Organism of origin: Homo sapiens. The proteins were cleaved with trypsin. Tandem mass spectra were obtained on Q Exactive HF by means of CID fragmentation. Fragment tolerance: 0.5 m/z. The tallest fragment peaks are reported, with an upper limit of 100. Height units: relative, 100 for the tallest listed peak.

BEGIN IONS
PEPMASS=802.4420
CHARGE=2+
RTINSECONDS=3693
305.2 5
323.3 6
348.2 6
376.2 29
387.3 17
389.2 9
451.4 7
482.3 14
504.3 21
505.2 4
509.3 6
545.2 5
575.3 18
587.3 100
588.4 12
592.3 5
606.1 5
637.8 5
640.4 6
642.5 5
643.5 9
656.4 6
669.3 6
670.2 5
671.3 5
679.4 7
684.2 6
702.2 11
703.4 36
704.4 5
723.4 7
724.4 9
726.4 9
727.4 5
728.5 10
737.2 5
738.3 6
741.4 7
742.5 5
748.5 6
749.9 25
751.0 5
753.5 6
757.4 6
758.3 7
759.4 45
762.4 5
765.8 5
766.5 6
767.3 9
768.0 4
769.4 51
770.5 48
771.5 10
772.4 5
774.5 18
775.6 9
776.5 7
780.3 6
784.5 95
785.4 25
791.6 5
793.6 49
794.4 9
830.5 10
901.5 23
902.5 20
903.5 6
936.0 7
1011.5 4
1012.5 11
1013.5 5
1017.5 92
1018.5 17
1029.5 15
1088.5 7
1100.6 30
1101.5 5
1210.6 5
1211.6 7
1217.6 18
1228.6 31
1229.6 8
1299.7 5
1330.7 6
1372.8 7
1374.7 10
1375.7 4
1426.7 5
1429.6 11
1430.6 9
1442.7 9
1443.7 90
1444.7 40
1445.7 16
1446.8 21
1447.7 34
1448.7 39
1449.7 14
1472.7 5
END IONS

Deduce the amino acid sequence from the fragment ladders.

At charge 2+, a precursor m/z of 802.4420 gives a neutral mass of 1602.869 Da.

We read the y series from the C-terminus, starting from water plus a proton (19.018):
y? 387.3: +368.3 = residues left unassigned
y? 587.3: +200.0 = maybe A + E, or L/I + S, or T + V; order not shown
y? 702.2: +114.9 = D
y? 830.5: +128.3 = Q
y? 901.5: +71.0 = A
y? 1029.5: +128.0 = Q
y? 1100.6: +71.1 = A
y? 1228.6: +128.0 = Q
Last y -> MH+ (whole peptide): 375.3 = A with the terminal +304.21

The b-ion series, read from the N-terminus, with a start of 1.007 (one proton):
b1 376.2: +375.2 = A with the terminal +304.21
b2 504.3: +128.1 = Q
b3 575.3: +71.0 = A
b4 703.4: +128.1 = Q
b5 774.5: +71.1 = A
b7 1017.5: +243.0 = maybe D + Q, or E + N, or G + W, or R + S; order not shown
b8 1088.5: +71.0 = A
b9 1217.6: +129.1 = E
b10 1330.7: +113.1 = L/I
b11 1429.6: +98.9 = V
What remains between the final b ion and the whole peptide (MH+, less water)? 156.3 = R

We match the spectrum to (tmtpro)-AQAQAQDAELVR, calculated mass 1602.865 Da. The masses do not tell L from I, so that choice is not read from the ladders.

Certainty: 99%
Marked peaks: 387.3 (y3+) | 587.3 (y5+) | 702.2 (y6+) | 830.5 (y7+) | 901.5 (y8+) | 451.4 (y8++) | 1029.5 (y9+) | 1100.6 (y10+) | 1228.6 (y11+) | 376.2 (b1+) | 504.3 (b2+) | 575.3 (b3+) | 703.4 (b4+) | 774.5 (b5+) | 1017.5 (b7+) | 1088.5 (b8+) | 1217.6 (b9+) | 1330.7 (b10+) | 1429.6 (b11+) | 1011.5 (y9-H2O+) | 1012.5 (y9-NH3+) | 1210.6 (y11-H2O+) | 1211.6 (y11-NH3+) | 757.4 (b5-NH3+) | 348.2 (a1+) | 793.6 (p-H2O++) | 505.2 (b2+ iso1) | 588.4 (y5+ iso1) | 704.4 (b4+ iso1) | 775.6 (b5+ iso1) | 1013.5 (y9-NH3+ iso1) | 1018.5 (b7+ iso1) | 1101.5 (y10+ iso1) | 1229.6 (y11+ iso1) | 1430.6 (b11+ iso1)